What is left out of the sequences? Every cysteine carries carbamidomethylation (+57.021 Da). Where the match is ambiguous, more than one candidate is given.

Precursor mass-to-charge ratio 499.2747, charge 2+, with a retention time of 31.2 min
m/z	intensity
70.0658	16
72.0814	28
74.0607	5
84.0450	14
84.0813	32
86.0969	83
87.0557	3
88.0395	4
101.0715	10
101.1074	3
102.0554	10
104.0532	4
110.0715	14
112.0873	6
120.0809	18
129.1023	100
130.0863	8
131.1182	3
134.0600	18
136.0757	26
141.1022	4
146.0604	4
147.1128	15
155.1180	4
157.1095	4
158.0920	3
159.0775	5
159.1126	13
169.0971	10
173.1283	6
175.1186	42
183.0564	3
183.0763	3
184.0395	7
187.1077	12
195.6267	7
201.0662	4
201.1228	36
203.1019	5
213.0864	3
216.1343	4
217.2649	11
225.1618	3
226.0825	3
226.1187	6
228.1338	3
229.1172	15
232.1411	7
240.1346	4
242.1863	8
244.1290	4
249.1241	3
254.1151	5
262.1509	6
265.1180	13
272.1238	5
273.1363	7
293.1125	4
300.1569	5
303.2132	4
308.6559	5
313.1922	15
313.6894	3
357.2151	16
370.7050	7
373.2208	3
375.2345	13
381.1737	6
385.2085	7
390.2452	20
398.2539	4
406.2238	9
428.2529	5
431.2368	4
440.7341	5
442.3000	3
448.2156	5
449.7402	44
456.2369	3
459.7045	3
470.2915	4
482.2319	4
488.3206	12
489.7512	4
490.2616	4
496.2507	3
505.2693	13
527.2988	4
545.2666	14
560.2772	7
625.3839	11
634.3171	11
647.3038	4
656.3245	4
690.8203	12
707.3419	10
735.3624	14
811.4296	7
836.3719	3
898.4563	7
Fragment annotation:
m/z 72.08: V immonium
m/z 86.10: L/I immonium
m/z 88.04: D immonium
m/z 110.07: H immonium
m/z 112.09: R-NH3 immonium
m/z 157.11: y1-H2O
m/z 158.09: y1-NH3
m/z 159.11: a2
m/z 169.10: b2-H2O
m/z 175.12: y1
m/z 187.11: b2
m/z 240.13: b3-H2O
m/z 262.15: y2
m/z 313.19: y5^2+
m/z 370.71: y6^2+
m/z 375.23: y3
m/z 406.22: y7^2+
m/z 440.73: y8-H2O^2+
m/z 449.74: y8^2+
m/z 488.32: y4
Peptide: VSADHILSR
Confidence: firm
Mods: none | Precursor mass error: -0.4 ppm | Cleavages seen: 8 of 8 | Measured neutral mass: 996.535 Da

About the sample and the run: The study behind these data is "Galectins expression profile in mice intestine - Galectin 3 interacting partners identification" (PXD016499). Sample: Mus musculus. The sample: strain: C57BL/6; material: jejunum enterocytes. Digestion was done with trypsin. The data were collected using HCD fragmentation.